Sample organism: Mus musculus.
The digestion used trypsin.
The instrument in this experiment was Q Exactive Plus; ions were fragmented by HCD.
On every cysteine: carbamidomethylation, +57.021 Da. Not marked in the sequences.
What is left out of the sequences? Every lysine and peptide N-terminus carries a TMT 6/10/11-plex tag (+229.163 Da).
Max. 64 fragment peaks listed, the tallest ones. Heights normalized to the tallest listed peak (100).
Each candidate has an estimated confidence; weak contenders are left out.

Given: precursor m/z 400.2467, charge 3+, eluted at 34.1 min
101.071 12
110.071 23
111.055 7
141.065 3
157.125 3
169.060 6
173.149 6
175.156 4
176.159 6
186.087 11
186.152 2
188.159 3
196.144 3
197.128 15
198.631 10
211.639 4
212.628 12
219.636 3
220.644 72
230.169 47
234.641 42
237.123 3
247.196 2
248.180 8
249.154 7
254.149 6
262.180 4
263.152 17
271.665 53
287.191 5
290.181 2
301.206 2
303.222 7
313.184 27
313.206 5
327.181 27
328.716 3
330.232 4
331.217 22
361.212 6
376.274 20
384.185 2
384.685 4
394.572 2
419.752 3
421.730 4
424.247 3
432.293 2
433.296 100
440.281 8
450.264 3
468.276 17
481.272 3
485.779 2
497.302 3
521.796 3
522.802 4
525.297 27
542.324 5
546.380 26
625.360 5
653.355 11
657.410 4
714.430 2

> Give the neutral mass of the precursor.
1197.718 Da, found by subtracting 1.00728 from the m/z and multiplying the difference by 3.

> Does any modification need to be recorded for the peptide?
No.

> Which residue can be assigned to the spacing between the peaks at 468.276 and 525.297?
The gap comes to 57.021. The residue that fits is glycine (G), residue mass 57.021.

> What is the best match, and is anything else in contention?
THGQIGK
Probability correct: 99%

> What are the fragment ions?
y1 +K at 376.274; y2 +G at 433.296; y3 +I at 546.380; b1 +T at 331.217; b2 +H at 468.276; b2++ at 234.641; b3 +G at 525.297; b3++ at 263.152; b4 +Q at 653.355; b4++ at 327.181; y4-NH3 at 657.410; y5-NH3 at 714.430; b2-H2O at 450.264; b3-H2O++ at 254.149; a1 at 303.222; a2 at 440.281; a3 at 497.302; a4 at 625.360; p-NH3+++ at 394.572; internal-GQ at 186.087; immonium Q at 101.071; immonium H at 110.071; cleaved tag at 230.169

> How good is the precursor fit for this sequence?
Error -4.4 ppm vs. calculated m/z 400.2485.

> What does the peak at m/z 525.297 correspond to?
The peak at m/z 525.297 is b3: the first 3 residues (THG), charge 1+.

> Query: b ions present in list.
b1, b2, b3 and b4.